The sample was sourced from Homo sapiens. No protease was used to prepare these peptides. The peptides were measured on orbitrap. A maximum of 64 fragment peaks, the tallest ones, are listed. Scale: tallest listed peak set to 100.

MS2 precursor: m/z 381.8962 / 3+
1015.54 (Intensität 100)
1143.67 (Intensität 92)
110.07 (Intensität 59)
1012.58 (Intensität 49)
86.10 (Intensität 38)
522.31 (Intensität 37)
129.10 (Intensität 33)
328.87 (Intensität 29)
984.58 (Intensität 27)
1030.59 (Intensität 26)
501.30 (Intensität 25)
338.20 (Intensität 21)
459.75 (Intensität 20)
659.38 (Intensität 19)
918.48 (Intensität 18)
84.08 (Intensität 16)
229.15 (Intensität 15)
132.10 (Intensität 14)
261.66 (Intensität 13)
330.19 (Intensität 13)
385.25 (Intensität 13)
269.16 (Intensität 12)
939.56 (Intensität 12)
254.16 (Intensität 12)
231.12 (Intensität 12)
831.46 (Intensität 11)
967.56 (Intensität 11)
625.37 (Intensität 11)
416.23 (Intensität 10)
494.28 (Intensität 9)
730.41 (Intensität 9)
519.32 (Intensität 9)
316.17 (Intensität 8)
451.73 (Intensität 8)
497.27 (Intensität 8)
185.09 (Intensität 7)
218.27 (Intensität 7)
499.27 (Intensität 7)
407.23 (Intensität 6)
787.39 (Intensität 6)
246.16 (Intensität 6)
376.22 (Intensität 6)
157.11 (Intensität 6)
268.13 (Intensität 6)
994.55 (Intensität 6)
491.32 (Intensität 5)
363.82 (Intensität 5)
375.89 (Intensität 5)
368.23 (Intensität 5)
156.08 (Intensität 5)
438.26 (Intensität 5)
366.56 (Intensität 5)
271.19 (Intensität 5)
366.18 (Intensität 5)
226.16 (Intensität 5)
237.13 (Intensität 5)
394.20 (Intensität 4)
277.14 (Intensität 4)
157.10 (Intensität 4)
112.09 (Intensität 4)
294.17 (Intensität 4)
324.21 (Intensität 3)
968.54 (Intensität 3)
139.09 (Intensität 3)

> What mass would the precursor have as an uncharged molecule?
M = (m/z − 1.00728) × 3 = 1142.667 Da.

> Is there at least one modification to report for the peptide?
None.

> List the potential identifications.
RPKHKEVHL
Conf.: 0.99

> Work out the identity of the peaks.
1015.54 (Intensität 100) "?"
1143.67 (Intensität 92) "precursor"
110.07 (Intensität 59) "imm(H)"
1012.58 (Intensität 49) "b8"
86.10 (Intensität 38) "imm(L/I)"
522.31 (Intensität 37) "?"
129.10 (Intensität 33) "?"
328.87 (Intensität 29) "?"
984.58 (Intensität 27) "a8"
1030.59 (Intensität 26) "?"
501.30 (Intensität 25) "b4-H2O"
338.20 (Intensität 21) "?"
459.75 (Intensität 20) "?"
659.38 (Intensität 19) "?"
918.48 (Intensität 18) "?"
84.08 (Intensität 16) "?"
229.15 (Intensität 15) "?"
132.10 (Intensität 14) "y1"
261.66 (Intensität 13) "?"
330.19 (Intensität 13) "?"
385.25 (Intensität 13) "?"
269.16 (Intensität 12) "y2"
939.56 (Intensität 12) "?"
254.16 (Intensität 12) "b2"
231.12 (Intensität 12) "?"
831.46 (Intensität 11) "?"
967.56 (Intensität 11) "?"
625.37 (Intensität 11) "y5"
416.23 (Intensität 10) "?"
494.28 (Intensität 9) "?"
730.41 (Intensität 9) "?"
519.32 (Intensität 9) "b4"
316.17 (Intensität 8) "?"
451.73 (Intensität 8) "?"
497.27 (Intensität 8) "y4"
185.09 (Intensität 7) "?"
218.27 (Intensität 7) "?"
499.27 (Intensität 7) "?"
407.23 (Intensität 6) "?"
787.39 (Intensität 6) "?"
246.16 (Intensität 6) "?"
376.22 (Intensität 6) "precursor-NH3³⁺"
157.11 (Intensität 6) "?"
268.13 (Intensität 6) "?"
994.55 (Intensität 6) "?"
491.32 (Intensität 5) "a4"
363.82 (Intensität 5) "?"
375.89 (Intensität 5) "precursor-H2O³⁺"
368.23 (Intensität 5) "y3"
156.08 (Intensität 5) "?"
438.26 (Intensität 5) "b7²⁺"
366.56 (Intensität 5) "?"
271.19 (Intensität 5) "?"
366.18 (Intensität 5) "internal EVH"
226.16 (Intensität 5) "?"
237.13 (Intensität 5) "b2-NH3"
394.20 (Intensität 4) "?"
277.14 (Intensität 4) "?"
157.10 (Intensität 4) "?"
112.09 (Intensität 4) "imm(R-NH3)"
294.17 (Intensität 4) "?"
324.21 (Intensität 3) "b5²⁺"
968.54 (Intensität 3) "?"
139.09 (Intensität 3) "?"
Probably co-isolated: KPSTAHHRPL/3 at m/z 381.88, with 226.16 = b2 | 229.15 = y2 | 385.25 = y3 | 522.31 = y4 | 659.38 = y5 | 730.41 = y6 | 831.46 = y7 | 918.48 = y8 | 1015.54 = y9